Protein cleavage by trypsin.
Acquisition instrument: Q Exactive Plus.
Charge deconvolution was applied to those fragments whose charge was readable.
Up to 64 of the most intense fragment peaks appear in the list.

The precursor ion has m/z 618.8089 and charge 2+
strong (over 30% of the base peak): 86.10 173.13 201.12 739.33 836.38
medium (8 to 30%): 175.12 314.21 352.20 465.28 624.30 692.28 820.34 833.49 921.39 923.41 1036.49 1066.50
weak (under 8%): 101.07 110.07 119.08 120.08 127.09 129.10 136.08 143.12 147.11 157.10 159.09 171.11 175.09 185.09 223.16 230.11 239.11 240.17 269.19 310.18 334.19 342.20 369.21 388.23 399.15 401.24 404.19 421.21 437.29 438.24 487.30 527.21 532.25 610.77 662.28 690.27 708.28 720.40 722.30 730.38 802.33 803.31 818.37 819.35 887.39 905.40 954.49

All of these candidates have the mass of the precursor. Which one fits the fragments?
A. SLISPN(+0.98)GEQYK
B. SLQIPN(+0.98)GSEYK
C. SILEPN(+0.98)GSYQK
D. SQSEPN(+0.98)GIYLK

Choose A, SLISPN(+0.98)GEQYK. How many b and y ions match? 11 for A, 4 for B, 6 for C and 1 for D.

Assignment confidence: 0.99
Interpreted peaks: y7 (836.38), b2 (201.12), L/I immonium (86.10), a2 (173.13), y6 (739.33), y8 (923.41), y5 (624.30), y9 (1036.49), b3 (314.21), y7-H2O (818.37), y8-H2O (905.40), b4 (401.24), y1-H2O (129.10), int(PN(+0.98)GEQY) (690.27), Q immonium (101.07), Y immonium (136.08), y3 (438.24), y2 (310.18), y7-NH3 (819.35), y6-NH3 (722.30), y1 (147.11), int(PN(+0.98)GEQ) (527.21), int(SP-CO) (157.10), y3-NH3 (421.21), int(PN(+0.98)GE) (399.15), int(SP) (185.09)